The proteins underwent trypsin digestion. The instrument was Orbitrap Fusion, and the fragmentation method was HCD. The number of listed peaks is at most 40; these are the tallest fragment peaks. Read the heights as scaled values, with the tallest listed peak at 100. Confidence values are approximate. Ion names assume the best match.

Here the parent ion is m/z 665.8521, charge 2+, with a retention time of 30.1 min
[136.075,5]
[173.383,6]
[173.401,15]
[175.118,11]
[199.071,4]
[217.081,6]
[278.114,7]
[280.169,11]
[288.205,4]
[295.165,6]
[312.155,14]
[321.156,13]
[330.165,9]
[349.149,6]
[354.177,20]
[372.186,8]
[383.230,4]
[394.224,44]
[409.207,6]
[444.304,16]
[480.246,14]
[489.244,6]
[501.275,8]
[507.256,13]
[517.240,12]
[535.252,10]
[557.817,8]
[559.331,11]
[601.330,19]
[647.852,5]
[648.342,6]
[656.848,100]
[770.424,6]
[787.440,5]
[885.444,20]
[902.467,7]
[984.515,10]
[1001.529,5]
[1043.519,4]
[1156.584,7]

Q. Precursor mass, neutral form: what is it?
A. Neutral mass = 2 × (m/z − 1.00728) = 1329.690 Da.

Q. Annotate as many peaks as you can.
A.
| m/z | ion |
|---|---|
| 175.118 | y1 |
| 288.205 | y2 |
| 444.304 | y3 |
| 559.331 | y4 |
| 787.440 | y6 |
| 394.224 | y6^2 |
| 902.467 | y7 |
| 1001.529 | y8 |
| 501.275 | y8^2 |
| 557.817 | y9^2 |
| 601.330 | y10^2 |
| 217.081 | b2 |
| 330.165 | b3 |
| 1156.584 | b10 |
| 770.424 | y6-NH3 |
| 885.444 | y7-NH3 |
| 984.515 | y8-NH3 |
| 199.071 | b2-H2O |
| 312.155 | b3-H2O |
| 656.848 | precursor-H2O^2 |

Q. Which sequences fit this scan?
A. {"ESLVDLDDRIR": "99%"}